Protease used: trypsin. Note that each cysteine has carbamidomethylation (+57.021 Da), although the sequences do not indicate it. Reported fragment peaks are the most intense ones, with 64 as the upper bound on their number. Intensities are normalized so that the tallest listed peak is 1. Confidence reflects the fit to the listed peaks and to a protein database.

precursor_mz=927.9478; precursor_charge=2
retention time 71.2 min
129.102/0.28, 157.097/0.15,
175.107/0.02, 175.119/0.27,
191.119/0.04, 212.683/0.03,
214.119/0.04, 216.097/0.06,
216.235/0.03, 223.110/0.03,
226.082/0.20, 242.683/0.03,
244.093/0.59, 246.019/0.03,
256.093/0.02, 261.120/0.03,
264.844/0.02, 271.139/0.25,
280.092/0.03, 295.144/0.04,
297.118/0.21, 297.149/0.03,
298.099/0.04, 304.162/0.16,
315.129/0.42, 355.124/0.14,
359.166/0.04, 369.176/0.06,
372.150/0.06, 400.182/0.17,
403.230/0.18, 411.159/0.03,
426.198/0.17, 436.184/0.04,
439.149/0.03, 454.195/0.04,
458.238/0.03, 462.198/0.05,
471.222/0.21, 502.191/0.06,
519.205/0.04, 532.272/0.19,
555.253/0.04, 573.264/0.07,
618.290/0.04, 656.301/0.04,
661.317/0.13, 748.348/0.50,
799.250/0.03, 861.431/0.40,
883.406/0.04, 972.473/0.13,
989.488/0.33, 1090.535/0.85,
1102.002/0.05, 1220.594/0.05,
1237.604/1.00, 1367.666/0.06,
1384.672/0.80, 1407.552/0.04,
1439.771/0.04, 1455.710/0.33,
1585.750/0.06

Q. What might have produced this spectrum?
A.
1) GVNEAFFTQLSEEVER 0.99

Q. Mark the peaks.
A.
m/z 129.102: a2
m/z 157.097: b2
m/z 175.119: y1
m/z 214.119: int VN
m/z 216.097: int NE-CO
m/z 226.082: int NE-H2O
m/z 244.093: int NE
m/z 271.139: b3
m/z 295.144: int FF
m/z 297.118: int NEA-H2O
m/z 304.162: y2
m/z 315.129: int NEA
m/z 400.182: b4
m/z 403.230: y3
m/z 454.195: b5-NH3
m/z 462.198: int NEAF
m/z 471.222: b5
m/z 532.272: y4
m/z 618.290: b6
m/z 661.317: y5
m/z 748.348: y6
m/z 861.431: y7
m/z 972.473: y8-NH3
m/z 989.488: y8
m/z 1090.535: y9
m/z 1237.604: y10
m/z 1384.672: y11
m/z 1455.710: y12

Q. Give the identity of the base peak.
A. m/z 1237.604 corresponds to y10, i.e. the last 10 residues (FTQLSEEVER), charge 1+.

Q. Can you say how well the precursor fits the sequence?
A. The calculated value is m/z 927.9471, and the resulting error is +0.8 ppm.